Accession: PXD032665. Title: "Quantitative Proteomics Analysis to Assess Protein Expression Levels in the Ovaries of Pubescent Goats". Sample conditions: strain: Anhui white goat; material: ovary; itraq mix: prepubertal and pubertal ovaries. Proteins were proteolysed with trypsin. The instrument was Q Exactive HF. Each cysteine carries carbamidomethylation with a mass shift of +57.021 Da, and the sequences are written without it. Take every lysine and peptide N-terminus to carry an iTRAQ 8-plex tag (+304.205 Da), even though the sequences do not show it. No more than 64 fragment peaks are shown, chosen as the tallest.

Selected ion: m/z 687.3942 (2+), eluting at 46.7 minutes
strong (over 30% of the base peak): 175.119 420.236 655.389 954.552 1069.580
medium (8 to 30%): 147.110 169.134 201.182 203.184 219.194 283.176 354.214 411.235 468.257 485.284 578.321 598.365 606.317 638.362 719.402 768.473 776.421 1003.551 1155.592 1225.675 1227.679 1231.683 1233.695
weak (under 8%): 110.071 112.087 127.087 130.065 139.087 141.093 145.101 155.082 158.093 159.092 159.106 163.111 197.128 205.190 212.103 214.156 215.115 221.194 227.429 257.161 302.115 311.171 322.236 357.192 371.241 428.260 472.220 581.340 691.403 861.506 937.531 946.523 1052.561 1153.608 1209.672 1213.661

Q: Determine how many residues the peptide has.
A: 10 residues in total.

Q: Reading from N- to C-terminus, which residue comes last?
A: It is arginine (R).

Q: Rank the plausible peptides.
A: DWLGLGGPVR [almost certain, 99%]

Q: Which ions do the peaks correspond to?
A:
112.09	R-17 immonium
127.09	internal-GP-28
155.08	internal-GP
158.09	y1-17
159.09	W immonium
169.13	internal-PV-28
175.12	y1
197.13	internal-PV
212.10	internal-GGP
257.16	y2-17
311.17	internal-GGPV
354.21	y3-17
357.19	internal-WLG
371.24	y3
411.24	y4-17
420.24	b1
428.26	y4
468.26	y5-17
485.28	y5
578.32	a2
581.34	y6-17
598.37	y6
606.32	b2
638.36	y7-17
655.39	y7
691.40	a3
719.40	b3
768.47	y8
776.42	b4
937.53	y9-17
946.52	b6
954.55	y9
1003.55	b7

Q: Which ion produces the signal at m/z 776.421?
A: m/z 776.421 corresponds to b4, i.e. the first 4 residues (DWLG), charge 1+.

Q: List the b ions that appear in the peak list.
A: b1, b2, b3, b4, b6 and b7.

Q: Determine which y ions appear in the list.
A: y1, y3, y4, y5, y6, y7, y8 and y9.